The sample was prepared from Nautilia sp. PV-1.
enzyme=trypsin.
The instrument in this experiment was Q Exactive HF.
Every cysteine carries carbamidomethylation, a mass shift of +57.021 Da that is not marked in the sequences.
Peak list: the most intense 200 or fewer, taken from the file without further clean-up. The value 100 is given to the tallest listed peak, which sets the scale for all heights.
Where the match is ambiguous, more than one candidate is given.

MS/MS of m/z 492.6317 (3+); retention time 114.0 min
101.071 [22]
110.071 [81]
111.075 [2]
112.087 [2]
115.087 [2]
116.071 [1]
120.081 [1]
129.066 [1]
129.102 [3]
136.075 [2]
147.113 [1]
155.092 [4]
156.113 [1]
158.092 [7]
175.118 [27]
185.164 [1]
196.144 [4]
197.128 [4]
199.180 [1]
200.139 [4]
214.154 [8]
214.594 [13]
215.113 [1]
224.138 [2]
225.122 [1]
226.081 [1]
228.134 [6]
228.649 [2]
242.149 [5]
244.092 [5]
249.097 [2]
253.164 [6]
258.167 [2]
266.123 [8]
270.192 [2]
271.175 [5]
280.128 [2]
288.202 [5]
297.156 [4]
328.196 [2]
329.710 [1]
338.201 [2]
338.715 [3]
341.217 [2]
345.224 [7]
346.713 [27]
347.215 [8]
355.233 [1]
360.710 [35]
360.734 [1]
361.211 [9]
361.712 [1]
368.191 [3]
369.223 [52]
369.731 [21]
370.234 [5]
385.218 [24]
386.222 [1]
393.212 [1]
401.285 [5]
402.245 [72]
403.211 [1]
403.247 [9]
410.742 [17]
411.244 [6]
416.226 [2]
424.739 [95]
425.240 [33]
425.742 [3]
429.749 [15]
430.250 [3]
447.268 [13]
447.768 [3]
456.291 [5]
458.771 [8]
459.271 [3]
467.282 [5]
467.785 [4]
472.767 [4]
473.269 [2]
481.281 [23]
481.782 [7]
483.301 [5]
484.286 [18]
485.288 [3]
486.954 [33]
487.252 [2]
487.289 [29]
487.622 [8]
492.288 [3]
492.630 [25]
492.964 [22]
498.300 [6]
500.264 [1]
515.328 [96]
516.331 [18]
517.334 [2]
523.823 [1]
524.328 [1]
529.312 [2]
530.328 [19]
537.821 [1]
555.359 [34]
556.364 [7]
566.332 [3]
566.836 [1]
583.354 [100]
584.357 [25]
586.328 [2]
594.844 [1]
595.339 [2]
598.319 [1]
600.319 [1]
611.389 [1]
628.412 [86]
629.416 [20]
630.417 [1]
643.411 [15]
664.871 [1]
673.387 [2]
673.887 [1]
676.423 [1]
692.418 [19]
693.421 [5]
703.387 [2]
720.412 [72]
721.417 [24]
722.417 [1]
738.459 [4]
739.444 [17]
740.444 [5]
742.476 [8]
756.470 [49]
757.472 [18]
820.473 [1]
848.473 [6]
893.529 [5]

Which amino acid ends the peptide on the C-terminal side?
Residue: arginine (R).

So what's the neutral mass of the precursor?
1474.873 Da [(m/z − 1.00728) × 3].

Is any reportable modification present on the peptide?
No modifications to list.

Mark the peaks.
175.118: y(1) | 288.202: y(2) | 345.224: y(3) | 402.245: y(4) | 515.328: y(5) | 258.167: y(5)++ | 628.412: y(6) | 756.470: y(7) | 893.529: y(8) | 447.268: y(8)++ | 270.192: b(2) | 385.218: b(3) | 484.286: b(4) | 583.354: b(5) | 720.412: b(6) | 360.710: b(6)++ | 848.473: b(7) | 424.739: b(7)++ | 481.281: b(8)++ | 537.821: b(9)++ | 566.332: b(10)++ | 594.844: b(11)++ | 158.092: y(1)-NH3 | 271.175: y(2)-NH3 | 328.196: y(3)-NH3 | 498.300: y(5)-NH3 | 611.389: y(6)-NH3 | 739.444: y(7)-NH3 | 595.339: y(11)-NH3++ | 673.387: y(12)-NH3++ | 253.164: b(2)-NH3 | 368.191: b(3)-NH3 | 703.387: b(6)-NH3 | 416.226: b(7)-NH3++ | 472.767: b(8)-NH3++ | 529.312: b(9)-NH3++ | 586.328: b(11)-NH3++ | 456.291: a(4) | 555.359: a(5) | 692.418: a(6) | 820.473: a(7) | 486.954: prec-NH3+++ | 492.630: prec+++ | 214.154: internal QL-CO | 228.134: internal IGG | 242.149: internal QL | 266.123: internal HQ | 341.217: internal LIGG | 355.233: internal QLI | 492.288: internal HQLI | 101.071: imm(Q) | 110.071: imm(H) | 112.087: imm(R-NH3) | 111.075: imm(H) M+1 | 361.211: b(6)++ M+1 | 361.712: b(6)++ M+2 | 386.222: b(3) M+1 | 403.247: y(4) M+1 | 425.240: b(7)++ M+1 | 425.742: b(7)++ M+2 | 447.768: y(8)++ M+1 | 473.269: b(8)-NH3++ M+1 | 481.782: b(8)++ M+1 | 485.288: b(4) M+1 | 487.289: prec-NH3+++ M+1 | 487.622: prec-NH3+++ M+2 | 492.964: prec+++ M+1 | 516.331: y(5) M+1 | 517.334: y(5) M+2 | 556.364: a(5) M+1 | 566.836: b(10)++ M+1 | 584.357: b(5) M+1 | 629.416: y(6) M+1 | 630.417: y(6) M+2 | 673.887: y(12)-NH3++ M+1 | 693.421: a(6) M+1 | 721.417: b(6) M+1 | 722.417: b(6) M+2 | 740.444: y(7)-NH3 M+1 | 757.472: y(7) M+1

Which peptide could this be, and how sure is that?
IRDVVHQLIGGLR
Estimated probability: 99%
Could also be: nothing close